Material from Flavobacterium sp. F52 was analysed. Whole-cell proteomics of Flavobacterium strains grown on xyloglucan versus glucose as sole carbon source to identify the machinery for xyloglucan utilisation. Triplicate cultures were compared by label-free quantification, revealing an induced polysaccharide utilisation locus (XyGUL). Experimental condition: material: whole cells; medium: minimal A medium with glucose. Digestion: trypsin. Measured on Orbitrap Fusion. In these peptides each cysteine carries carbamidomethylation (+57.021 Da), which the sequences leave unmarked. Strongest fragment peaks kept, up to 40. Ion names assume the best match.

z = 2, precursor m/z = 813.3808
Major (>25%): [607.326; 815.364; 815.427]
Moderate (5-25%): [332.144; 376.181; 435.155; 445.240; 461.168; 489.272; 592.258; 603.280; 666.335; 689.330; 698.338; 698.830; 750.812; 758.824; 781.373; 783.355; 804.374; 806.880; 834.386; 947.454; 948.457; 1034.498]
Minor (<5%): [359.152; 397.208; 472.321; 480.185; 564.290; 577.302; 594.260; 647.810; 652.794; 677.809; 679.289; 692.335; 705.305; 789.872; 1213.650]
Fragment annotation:
376.181 → y3
489.272 → y4
834.386 → y7
947.454 → y8
1034.498 → y9
647.810 → y11²⁺
698.338 → y12²⁺
332.144 → b3
592.258 → b5
679.289 → b6
359.152 → y3-NH3
666.335 → y12-CH4SO²⁺
689.330 → y12-H2O²⁺
461.168 → b4-H2O
804.374 → precursor-H2O²⁺
Candidates, best first:
1) TETM(ox)ISLEESINDK 0.99
PTMs: oxidation on M4 | Calculated monoisotopic mass: 1624.7502 Da | Bond coverage: 7 of 13 | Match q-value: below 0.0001 | Measured neutral mass: 1624.747 Da | Residues whose order the peaks leave open: T1-E2, M4-I5, E8-S10, N12-K14